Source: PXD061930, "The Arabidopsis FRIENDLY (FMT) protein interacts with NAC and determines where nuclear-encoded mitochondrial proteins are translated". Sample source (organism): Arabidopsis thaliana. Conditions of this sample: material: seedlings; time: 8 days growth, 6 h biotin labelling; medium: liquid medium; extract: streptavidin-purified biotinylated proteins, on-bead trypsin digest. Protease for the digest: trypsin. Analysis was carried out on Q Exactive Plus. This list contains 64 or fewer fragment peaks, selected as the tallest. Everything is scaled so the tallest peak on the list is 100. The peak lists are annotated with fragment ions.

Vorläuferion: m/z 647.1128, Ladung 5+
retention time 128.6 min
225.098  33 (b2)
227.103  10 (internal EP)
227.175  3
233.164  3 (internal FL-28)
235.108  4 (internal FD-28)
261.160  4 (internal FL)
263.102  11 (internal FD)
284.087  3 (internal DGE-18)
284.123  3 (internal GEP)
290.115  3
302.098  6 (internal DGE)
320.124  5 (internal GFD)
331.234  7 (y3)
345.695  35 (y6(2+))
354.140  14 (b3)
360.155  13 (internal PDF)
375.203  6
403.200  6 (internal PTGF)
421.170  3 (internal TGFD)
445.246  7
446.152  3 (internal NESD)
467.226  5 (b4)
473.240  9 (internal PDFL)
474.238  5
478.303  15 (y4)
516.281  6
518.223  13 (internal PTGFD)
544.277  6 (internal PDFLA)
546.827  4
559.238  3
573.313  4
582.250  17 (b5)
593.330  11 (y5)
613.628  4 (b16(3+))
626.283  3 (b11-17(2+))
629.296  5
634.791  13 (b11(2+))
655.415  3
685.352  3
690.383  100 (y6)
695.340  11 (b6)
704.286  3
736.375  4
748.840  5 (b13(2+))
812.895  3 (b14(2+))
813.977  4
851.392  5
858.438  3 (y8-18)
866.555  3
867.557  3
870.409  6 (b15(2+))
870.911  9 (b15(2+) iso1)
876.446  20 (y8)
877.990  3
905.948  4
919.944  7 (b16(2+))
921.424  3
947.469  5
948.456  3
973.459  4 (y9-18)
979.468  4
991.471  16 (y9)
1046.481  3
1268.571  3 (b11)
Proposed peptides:
1. SHELDLKNESDIDKDVPTGFDGEPDFLAK: confident, 99%
Mods: none
Elemental formula: C141H215N35O52
Error: +0.6 ppm
Cleavages seen: 16 of 28
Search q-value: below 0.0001
Residues the ladder does not order: S1-H2, K7-D11, I12-D13, P17-F20, G22-E23, L27-K29